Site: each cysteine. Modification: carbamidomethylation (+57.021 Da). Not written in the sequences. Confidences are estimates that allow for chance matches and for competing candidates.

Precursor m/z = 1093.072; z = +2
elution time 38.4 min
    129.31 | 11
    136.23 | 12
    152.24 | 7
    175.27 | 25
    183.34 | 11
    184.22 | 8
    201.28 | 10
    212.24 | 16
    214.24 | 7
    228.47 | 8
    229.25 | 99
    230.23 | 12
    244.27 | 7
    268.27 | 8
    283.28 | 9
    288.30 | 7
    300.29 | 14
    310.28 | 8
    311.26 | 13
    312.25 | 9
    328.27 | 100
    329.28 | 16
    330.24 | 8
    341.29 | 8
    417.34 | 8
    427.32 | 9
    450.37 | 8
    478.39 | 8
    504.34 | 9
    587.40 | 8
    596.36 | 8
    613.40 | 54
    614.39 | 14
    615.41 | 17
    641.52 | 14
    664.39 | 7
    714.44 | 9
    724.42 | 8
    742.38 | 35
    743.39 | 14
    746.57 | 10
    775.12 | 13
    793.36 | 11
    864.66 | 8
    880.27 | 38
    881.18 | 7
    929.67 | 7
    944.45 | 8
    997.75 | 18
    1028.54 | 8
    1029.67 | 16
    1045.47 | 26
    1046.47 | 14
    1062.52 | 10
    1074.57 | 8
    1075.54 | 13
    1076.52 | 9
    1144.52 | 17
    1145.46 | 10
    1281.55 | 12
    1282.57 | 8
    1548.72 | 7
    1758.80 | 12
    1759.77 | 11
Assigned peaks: y1 +R 175.27, y5 613.40, y6 +E 742.38, y8 +SD 944.45, y9 +T 1045.47, y10 +V 1144.52, y11 +H 1281.55, y11(2+) 641.52, y13(2+) +PL 746.57, y14 +G 1548.72, y14(2+) 775.12, y16 +PI 1758.80, y16(2+) 880.27, y17(2+) +V 929.67, b2 +NN 229.25, b3 +V 328.27, b4 +V 427.32, y5-NH3 596.36, y6-H2O 724.42, y9-NH3 1028.54, b2-NH3 212.24, b3-H2O 310.28, b3-NH3 311.26, a2 201.28, a3 300.29, y5 13C 614.39, y6 13C 743.39, y9 13C 1046.47, y10 13C 1145.46, y11 13C 1282.57, y16 13C 1759.77
ID: NNVVPIGPLHVTSDEPGHFR
Probability correct: 0.90
Alternatives: none found
Modifications: none | Formula: C97H149N29O29 | Monoisotopic mass: 2184.1076 Da | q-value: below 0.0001 | Organism: Escherichia coli

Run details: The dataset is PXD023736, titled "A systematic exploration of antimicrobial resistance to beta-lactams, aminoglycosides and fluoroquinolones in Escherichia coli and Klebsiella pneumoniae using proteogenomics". The sample originates from Escherichia coli. Sample conditions: material: cell pellet; medium: Mueller-Hinton II broth; time: overnight culture. Digested with trypsin. For these measurements the instrument was Orbitrap Fusion Lumos and fragmentation was done by HCD. Fragment m/z values are accurate only to about 0.5.